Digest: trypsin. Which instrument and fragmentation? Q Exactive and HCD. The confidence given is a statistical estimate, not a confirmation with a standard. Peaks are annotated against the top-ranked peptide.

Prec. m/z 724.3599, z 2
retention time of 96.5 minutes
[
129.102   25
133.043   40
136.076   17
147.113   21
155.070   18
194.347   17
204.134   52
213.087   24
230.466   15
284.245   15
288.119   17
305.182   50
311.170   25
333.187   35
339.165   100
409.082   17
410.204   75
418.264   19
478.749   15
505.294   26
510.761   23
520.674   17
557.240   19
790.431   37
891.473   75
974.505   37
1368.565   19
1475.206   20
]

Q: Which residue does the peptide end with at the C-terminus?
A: Lysine (K).

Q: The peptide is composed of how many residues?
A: The peptide has 14 residues.

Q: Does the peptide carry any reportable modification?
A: Yes, it is modified: cyclisation to pyroglutamate on the N-terminus and oxidation on M5.

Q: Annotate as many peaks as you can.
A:
y1: 147.113
y2: 204.134
y3: 305.182
y4: 418.264
y5: 505.294
y8: 790.431
y9: 891.473
b3: 339.165
b4: 410.204
b5: 557.240
y1-H2O: 129.102
y10-H2O 2+: 510.761
a3: 311.170
int. TGE: 288.119

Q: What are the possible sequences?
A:
- (pyro)-QNLAM(ox)TGEVSLTGK, probability 99%

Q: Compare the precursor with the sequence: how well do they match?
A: The error is +1.9 ppm, given a calculated m/z of 724.3585.

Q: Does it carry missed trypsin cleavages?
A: No site was missed.

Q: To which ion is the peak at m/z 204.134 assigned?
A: m/z 204.134 corresponds to y2, i.e. the last 2 residues (GK), charge 1+.

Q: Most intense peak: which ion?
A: That's b3 at m/z 339.165, in other words the first 3 residues (QNL), charge 1+.